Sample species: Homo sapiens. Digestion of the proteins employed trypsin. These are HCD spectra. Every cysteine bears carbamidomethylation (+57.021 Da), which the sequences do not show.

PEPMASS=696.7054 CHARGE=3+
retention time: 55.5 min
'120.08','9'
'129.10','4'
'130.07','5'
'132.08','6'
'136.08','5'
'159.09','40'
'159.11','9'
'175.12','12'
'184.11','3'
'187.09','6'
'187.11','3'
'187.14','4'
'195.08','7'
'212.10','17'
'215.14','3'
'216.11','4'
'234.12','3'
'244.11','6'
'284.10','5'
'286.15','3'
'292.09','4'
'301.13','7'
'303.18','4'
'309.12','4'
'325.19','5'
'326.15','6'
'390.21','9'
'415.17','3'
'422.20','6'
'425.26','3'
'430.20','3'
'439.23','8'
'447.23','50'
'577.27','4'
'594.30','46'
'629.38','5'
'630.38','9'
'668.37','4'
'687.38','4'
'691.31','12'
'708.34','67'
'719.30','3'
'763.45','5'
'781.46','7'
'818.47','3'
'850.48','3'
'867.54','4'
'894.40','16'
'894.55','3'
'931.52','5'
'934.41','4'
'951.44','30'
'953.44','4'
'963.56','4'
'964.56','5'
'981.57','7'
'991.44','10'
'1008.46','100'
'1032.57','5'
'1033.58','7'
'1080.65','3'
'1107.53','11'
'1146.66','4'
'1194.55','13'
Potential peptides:
#1 NPNLKTLLSVGGWNFGSQR [99%]
Elemental formula: C93H146N28O27
Calculated mass: 2087.0912 Da
Source protein: Chitinase-3-like protein 1 (CHI3L1, P36222)
Location: 87-105
Protein's organism: Homo sapiens
Neutral mass: 2087.094 Da
Peak annotations: y1 175.12, y2 303.18, y3 390.21, y4 447.23, y5 594.30, y6 708.34, y8 951.44, y9 1008.46, y10 1107.53, b2 212.10, b3 326.15, b6 668.37, b7 781.46, b8 894.55, b9 981.57, b10 1080.65, y2-NH3 286.15, y4-NH3 430.20, y5-NH3 577.27, y6-NH3 691.31, y8-NH3 934.41, y9-NH3 991.44, b2-NH3 195.08, b3-NH3 309.12, b4-NH3 422.20, b7-H2O 763.45, b9-H2O 963.56, a2 184.11, internal-SV-CO 159.11, internal-SV 187.11, internal-TL-CO 187.14, internal-TL 215.14, internal-GW-CO 216.11, internal-GW 244.11, internal-WN 301.13, internal-PNL 325.19, internal-GGWN 415.17, imm. F 120.08, imm. W 159.09, b9-H2O 13C 964.56